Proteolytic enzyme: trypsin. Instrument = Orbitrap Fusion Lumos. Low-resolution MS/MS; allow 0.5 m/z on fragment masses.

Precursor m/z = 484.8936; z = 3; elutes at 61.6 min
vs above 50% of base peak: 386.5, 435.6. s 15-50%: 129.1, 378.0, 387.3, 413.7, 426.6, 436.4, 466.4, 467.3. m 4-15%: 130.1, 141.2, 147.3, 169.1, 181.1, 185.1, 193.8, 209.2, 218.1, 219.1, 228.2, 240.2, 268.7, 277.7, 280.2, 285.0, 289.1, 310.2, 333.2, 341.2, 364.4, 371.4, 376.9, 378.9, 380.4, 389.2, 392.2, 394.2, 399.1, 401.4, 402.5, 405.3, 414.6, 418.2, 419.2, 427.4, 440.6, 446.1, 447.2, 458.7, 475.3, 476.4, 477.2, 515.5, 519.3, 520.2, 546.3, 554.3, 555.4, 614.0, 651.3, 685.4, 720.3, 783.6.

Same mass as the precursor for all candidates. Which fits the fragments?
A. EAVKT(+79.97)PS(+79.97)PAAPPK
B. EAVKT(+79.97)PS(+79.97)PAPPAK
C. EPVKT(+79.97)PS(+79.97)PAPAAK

Option C. b and y ions with a match: 2 for A, 2 for B and 8 for C.

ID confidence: 99%
Matched peaks:
y1 147.3
y2 218.1
y4 386.5
y6 554.3
y10+++ 376.9
y1-H2O 129.1
y10-H3PO4++ 515.5
b2-H2O 209.2